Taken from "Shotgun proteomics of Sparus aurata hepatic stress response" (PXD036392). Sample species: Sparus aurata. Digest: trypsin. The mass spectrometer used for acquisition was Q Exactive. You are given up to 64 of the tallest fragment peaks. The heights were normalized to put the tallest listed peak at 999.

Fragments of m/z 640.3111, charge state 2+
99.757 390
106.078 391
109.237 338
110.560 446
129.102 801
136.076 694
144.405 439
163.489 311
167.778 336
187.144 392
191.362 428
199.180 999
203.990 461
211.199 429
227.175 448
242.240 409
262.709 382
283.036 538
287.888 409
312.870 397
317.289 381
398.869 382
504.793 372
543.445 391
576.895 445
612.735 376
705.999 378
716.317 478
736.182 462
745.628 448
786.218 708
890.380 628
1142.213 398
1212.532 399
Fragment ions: 716.317 [y6] | 890.380 [y8 +SS] | 227.175 [b2 +IL] | 199.180 [a2] | 136.076 [immonium Y]
Putative peptide: ILYSSPEEGER
Conf.: probable
Modified residues: none | Elemental formula: C55H86N14O21 | Monoisotopic mass: 1278.6092 Da | Mass error: -1.2 ppm | Matched intensity: 21% | Bond coverage: 3 of 10 | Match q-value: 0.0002 | Protein: Fibronectin (FN1, A0A671XN03) | Precursor neutral mass: 1278.608 Da